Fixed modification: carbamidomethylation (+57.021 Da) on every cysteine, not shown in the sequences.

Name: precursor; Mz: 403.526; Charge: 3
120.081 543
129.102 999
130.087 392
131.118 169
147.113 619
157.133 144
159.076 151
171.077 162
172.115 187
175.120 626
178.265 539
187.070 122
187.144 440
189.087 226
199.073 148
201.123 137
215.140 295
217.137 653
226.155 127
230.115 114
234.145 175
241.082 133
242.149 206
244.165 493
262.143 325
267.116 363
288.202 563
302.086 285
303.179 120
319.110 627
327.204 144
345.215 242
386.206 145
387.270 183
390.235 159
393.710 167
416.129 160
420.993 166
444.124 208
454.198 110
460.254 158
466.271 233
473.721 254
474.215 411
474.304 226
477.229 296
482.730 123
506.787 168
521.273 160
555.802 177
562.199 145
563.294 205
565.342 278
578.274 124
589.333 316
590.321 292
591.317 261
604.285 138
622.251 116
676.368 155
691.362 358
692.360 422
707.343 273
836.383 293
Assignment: MLQEGEMKDK, very strong, 99%
Modified residues: none; Chemical formula: C49H85N13O18S2; Theoretical neutral mass: 1207.5577 Da; From protein: G kinase-anchoring protein 1 (Gkap1, Q9JMB0); Position in protein: 296-305; Order not fixed by the main ion series: M1-L2, G5-E6
Explained peaks:
147.11: y1
262.14: y2
390.24: y3
521.27: y4
707.34: y6
836.38: y7
482.73: y8++
474.22: b8++
129.10: y1-H2O
130.09: y1-NH3
473.72: y8-H2O++
217.14: a2

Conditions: The sample comes from Mus musculus. Experimental condition: material: testis; time: 4 weeks postnatal; extract: 80S ribosome (monosome) proteins. enzyme=trypsin. Fragmentation was carried out by HCD, with Orbitrap Fusion Lumos as the instrument.